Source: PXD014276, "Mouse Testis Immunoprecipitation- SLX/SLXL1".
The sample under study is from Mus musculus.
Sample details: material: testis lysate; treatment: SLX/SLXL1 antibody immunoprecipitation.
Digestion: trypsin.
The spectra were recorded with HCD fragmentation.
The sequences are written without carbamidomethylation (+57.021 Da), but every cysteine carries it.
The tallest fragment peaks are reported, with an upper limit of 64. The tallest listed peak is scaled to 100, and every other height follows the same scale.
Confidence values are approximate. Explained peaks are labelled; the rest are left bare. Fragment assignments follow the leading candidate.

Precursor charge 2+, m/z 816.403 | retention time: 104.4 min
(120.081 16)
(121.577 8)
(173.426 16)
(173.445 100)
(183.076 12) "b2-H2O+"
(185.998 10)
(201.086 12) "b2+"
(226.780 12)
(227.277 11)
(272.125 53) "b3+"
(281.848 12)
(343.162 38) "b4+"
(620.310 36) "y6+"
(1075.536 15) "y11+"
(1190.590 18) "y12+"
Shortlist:
- (ac)-SAAAVDPVSATPMTGSK | fairly confident, 90%
Formula: C68H114N18O26S | Calculated mass: 1630.7872 Da | Explained intensity: 50% | Backbone bonds with an ion: 6 of 16 | Precursor neutral mass: 1630.791 Da | Order taken from the database: S1-A2, P7-T11, P12-K17